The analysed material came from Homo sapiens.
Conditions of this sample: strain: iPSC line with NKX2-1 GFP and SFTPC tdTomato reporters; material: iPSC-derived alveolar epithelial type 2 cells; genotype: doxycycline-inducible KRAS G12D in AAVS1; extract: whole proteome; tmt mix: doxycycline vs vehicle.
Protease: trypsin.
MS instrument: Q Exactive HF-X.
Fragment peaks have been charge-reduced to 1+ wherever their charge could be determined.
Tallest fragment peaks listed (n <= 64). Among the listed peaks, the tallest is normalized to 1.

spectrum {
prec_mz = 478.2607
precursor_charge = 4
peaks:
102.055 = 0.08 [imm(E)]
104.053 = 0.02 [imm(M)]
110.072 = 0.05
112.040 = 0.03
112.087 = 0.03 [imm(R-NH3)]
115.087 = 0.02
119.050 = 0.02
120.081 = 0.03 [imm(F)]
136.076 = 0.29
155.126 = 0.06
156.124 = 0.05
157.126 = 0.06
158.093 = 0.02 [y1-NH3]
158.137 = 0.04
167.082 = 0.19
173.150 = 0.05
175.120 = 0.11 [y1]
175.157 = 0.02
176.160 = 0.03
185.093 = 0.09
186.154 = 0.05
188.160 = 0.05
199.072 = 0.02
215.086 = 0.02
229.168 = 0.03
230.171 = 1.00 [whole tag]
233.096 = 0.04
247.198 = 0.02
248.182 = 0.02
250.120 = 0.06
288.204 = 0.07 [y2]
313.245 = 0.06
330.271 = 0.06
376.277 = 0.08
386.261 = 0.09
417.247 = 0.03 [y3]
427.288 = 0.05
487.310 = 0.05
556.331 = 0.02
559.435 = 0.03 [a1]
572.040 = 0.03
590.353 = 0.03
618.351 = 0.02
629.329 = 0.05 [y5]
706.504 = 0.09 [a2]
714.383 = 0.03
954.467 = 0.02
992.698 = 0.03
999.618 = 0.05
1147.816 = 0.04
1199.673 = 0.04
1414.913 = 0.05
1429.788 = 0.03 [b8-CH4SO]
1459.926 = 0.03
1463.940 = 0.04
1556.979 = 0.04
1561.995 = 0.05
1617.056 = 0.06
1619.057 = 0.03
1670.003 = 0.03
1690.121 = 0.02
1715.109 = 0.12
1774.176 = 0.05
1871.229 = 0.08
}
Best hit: (+229.16)-K(+229.16)FM(+15.99)ERDPDELR (90%)
Modifications: a TMT 6/10/11-plex tag on the N-terminus, a TMT 6/10/11-plex tag on K1 and oxidation on M3
Mass error: +0.2 ppm
Protein's organism: Homo sapiens